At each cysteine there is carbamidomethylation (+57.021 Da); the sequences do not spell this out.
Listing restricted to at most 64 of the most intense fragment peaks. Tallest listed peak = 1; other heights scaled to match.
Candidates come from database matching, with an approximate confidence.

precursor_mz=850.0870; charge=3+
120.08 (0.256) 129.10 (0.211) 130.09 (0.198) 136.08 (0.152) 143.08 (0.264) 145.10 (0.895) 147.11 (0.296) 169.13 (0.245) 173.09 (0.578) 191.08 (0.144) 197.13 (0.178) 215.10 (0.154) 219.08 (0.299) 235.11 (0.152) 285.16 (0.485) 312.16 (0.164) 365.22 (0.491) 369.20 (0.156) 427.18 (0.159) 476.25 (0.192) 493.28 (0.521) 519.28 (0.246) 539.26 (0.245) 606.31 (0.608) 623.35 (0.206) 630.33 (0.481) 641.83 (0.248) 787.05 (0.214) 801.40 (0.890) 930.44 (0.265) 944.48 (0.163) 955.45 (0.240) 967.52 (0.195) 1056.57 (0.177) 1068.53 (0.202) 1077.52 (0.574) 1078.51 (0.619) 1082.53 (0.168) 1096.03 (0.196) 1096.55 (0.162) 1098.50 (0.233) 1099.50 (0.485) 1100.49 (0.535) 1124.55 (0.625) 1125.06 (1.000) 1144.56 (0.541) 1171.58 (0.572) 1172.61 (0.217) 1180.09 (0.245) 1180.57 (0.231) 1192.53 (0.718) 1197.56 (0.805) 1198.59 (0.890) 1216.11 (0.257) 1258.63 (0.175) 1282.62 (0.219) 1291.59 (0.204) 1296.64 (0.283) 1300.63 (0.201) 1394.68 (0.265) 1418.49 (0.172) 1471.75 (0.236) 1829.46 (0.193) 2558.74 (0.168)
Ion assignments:
- y1 +K, 147.11
- y3 +FA, 365.22
- y4 +Q, 493.28
- y5 +H, 630.33
- y7 +GN, 801.40
- y8 +E, 930.44
- y9 +F, 1077.52
- y9 2+, 539.26
- y10 +D, 1192.53
- y11 +V, 1291.59
- y16 2+, 944.48
- y19 2+ +SSE, 1096.03
- y20 2+ +G, 1124.55
- b2 +TA, 173.09
- b11, 1144.56
- b14 +LVD, 1471.75
- y1-H2O, 129.10
- y1-NH3, 130.09
- y4-NH3, 476.25
- y21-NH3 2+, 1180.09
- a2, 145.10
- int. VD, 215.10
- imm F, 120.08
Peptide call: TAQGSSELRVDLVDFEGNHQFAK, confident, 99%
PTMs: none | Bonds covered: 14 of 22 | Protein: Ficolin-1 (FCN1, O00602)

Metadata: In terms of species, the sample is from Homo sapiens. How were the ions fragmented? By HCD.